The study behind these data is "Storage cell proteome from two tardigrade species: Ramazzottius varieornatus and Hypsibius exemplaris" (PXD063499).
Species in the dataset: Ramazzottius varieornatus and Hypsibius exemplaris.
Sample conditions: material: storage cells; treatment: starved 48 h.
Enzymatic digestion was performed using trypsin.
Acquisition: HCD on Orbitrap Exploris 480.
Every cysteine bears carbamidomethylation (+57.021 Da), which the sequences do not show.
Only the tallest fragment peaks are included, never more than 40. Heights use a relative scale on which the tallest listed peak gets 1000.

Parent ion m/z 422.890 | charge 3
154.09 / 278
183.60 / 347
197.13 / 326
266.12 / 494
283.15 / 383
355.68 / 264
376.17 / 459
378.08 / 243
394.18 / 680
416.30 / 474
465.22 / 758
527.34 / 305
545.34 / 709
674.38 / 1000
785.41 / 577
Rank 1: HQQAQEELRK
Confidence in the match: 99%
Also possible: none found
Modifications: none; Molecular formula: C52H87N19O18; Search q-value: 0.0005; Measured neutral mass: 1265.648 Da; Residues the ladder does not order: H1-Q2, L8-K10
What each peak is:
y3: 416.30
y4: 545.34
y5: 674.38
b2: 266.12
b3: 394.18
b4: 465.22
y6-NH3: 785.41
b3-H2O: 376.17